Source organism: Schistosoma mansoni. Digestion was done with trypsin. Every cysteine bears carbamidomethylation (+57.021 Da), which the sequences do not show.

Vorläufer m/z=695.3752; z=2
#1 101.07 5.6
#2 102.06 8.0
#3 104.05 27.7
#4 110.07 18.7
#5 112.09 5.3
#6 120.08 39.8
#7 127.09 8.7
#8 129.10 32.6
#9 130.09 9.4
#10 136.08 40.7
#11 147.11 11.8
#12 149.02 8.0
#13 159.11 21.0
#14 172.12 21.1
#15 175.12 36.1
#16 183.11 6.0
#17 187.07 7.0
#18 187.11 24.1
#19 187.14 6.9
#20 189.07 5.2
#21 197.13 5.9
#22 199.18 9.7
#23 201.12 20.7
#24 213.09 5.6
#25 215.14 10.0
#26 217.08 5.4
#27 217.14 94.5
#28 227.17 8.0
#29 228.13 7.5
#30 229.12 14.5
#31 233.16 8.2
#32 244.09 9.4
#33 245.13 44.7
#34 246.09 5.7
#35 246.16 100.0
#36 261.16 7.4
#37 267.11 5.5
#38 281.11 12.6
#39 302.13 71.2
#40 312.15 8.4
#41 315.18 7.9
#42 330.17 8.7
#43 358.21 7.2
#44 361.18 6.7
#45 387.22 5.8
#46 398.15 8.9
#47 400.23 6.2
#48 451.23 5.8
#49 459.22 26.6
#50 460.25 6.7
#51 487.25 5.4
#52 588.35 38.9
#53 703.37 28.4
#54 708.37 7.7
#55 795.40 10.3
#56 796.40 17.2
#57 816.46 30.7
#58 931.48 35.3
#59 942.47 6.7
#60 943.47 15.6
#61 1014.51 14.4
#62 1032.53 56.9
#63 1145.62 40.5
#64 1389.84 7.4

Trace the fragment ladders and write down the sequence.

Converting the precursor at m/z 695.3752 (2+) to neutral mass gives 1388.736 Da.

Starting from water plus a proton (19.018), the y series reads from the C-terminus:
y1 175.12: +156.10 = R
y2 246.16: +71.04 = A
y3 361.18: +115.02 = D
y4 460.25: +99.07 = V
y5 588.35: +128.10 = K
y6 703.37: +115.02 = D
y7 816.46: +113.09 = L/I
y8 931.48: +115.02 = D
y9 1032.53: +101.05 = T
y10 1145.62: +113.09 = L/I
End of the y ladder to MH+: 244.12 = a gap that fits F + P, or L/I + M (order open)

b series, read from the N-terminus, beginning at a proton (1.007):
b2 245.13: +244.12 = a gap that fits F + P, or L/I + M (order open)
b3 358.21: +113.08 = L/I

These steps get as far as (244.12 Da)LTDLDKVDAR, leaving the gaps open. L = Leu or Ile.

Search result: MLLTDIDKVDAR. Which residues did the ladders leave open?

- ML: calculated 244.125, observed 244.12
Total: 1388.733 Da calculated, 1388.736 Da from the precursor.

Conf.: near certain, 99%
Peak assignments: Imm-M 104.05 | Imm-R-17 112.09 | y1 175.12 | int DA 187.07 | int LT-28 187.14 | int LT-18 197.13 | int LL-28 199.18 | int DI-28 201.12 | int LT 215.14 | int TD 217.08 | a2 217.14 | int LL 227.17 | int DI 229.12 | b2 245.13 | y2 246.16 | int LTD-18 312.15 | int LTD 330.17 | b3 358.21 | y3 361.18 | y4 460.25 | y5 588.35 | y6 703.37 | y7 816.46 | y8 931.48 | y9 1032.53 | y10 1145.62